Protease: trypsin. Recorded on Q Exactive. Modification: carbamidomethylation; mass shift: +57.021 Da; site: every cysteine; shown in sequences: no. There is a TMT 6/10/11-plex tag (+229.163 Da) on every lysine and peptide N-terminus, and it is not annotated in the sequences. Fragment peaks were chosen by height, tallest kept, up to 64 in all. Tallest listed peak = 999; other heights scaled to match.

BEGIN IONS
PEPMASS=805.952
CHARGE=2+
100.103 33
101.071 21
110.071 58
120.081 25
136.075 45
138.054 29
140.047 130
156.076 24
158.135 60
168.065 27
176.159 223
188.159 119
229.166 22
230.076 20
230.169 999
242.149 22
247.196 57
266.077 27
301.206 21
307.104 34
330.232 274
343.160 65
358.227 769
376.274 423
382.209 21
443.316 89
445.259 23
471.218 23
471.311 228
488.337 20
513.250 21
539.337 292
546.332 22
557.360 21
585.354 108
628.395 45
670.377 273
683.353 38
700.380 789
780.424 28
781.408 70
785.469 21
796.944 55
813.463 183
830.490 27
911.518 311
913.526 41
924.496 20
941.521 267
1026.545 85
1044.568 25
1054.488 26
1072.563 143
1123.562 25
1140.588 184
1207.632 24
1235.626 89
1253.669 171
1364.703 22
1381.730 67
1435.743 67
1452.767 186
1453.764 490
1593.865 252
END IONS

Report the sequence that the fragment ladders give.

Precursor: m/z 805.952; charge: 2+; neutral mass: 1609.889 Da.

Take water plus a proton (19.018) as the start and read the y series from the C-terminus:
y1 376.274: +357.256 = K(+229.16)
y2 539.337: +163.063 = Y
y3 670.377: +131.040 = M
y5 911.518: +241.141 = a mass that would fit L/I + Q
y6 1026.545: +115.027 = D
y7 1140.588: +114.043 = N
y8 1253.669: +113.081 = L/I
Final y -> MH+: 357.23 = Q with the terminal +229.16

The b-ion series, read from the N-terminus, with a start of 1.007 (one proton):
b1 358.227: +357.220 = Q with the terminal +229.16
b2 471.311: +113.084 = L/I
b3 585.354: +114.043 = N
b4 700.380: +115.026 = D
b5 813.463: +113.083 = L/I
b6 941.521: +128.058 = Q
b7 1072.563: +131.042 = M
b8 1235.626: +163.063 = Y
Step from the final b ion to the whole peptide (MH+ - H2O): 357.26 = K(+229.16)

The peptide in the match is QINDIQMYK, at 1609.890 Da by calculation. The steps do not tell L from I, so the letters chosen there are not shown by the ladders.

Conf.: 99%
Fragment matches: 230.17 is tag ion, 700.38 is b4, 358.23 is b1, 376.27 is y1, 911.52 is y5, 539.34 is y2, 330.23 is a1, 670.38 is y3, 941.52 is b6, 471.31 is b2, 1140.59 is y7, 813.46 is b5, 1253.67 is y8, 1072.56 is b7, 585.35 is b3, 443.32 is a2, 1235.63 is b8, 1026.55 is y6, 781.41 is y4-NH3, 343.16 is int(IND), 796.94 is p-H2O(2+), 136.08 is imm(Y), 913.53 is a6, 683.35 is b4-NH3, 780.42 is y4-H2O, 1123.56 is y7-NH3, 1044.57 is a7, 1207.63 is a8, 471.22 is int(NDIQ), 242.15 is int(IQ), 101.07 is imm(Q), 785.47 is a5, 557.36 is a3, 924.50 is b6-NH3, 230.08 is int(ND)